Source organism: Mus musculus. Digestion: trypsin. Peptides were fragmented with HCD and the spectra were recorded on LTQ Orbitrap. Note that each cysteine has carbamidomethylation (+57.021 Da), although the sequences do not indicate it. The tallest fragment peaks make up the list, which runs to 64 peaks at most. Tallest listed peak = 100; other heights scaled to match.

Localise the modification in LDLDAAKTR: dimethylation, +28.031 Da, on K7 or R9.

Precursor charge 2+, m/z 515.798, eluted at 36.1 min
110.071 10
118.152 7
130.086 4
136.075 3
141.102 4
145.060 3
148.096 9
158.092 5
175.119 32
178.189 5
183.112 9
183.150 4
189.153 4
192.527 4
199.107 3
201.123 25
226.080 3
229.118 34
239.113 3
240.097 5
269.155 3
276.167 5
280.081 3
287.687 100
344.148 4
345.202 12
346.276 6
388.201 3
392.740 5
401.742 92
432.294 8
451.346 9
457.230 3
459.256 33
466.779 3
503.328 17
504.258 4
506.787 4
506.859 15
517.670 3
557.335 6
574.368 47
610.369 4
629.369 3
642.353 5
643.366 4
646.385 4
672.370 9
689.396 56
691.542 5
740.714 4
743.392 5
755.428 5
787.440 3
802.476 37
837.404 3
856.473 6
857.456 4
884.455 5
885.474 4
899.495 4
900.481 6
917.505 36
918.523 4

With the modification at K7, the peptide reads LDLDAAK[Dimethyl]TR. Putting the modification on K7 matches y1+ at 175.119, y2+ at 276.167 and b8+ at 856.473; putting it on R9 does not.

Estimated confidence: probable
Explained peaks:
| m/z | ion |
|---|---|
| 158.092 | y1-NH3+ |
| 175.119 | y1+ |
| 201.123 | a2+ |
| 229.118 | b2+ |
| 276.167 | y2+ |
| 287.687 | y5++ |
| 344.148 | internal-DLD |
| 345.202 | y6++ |
| 392.740 | y7-H2O++ |
| 401.742 | y7++ |
| 432.294 | y3+ |
| 457.230 | b4+ |
| 459.256 | y8++ |
| 503.328 | y4+ |
| 506.787 | precursor-H2O++ |
| 557.335 | y5-NH3+ |
| 574.368 | y5+ |
| 672.370 | y6-NH3+ |
| 689.396 | y6+ |
| 755.428 | b7+ |
| 802.476 | y7+ |
| 856.473 | b8+ |
| 899.495 | y8-H2O+ |
| 900.481 | y8-NH3+ |
| 917.505 | y8+ |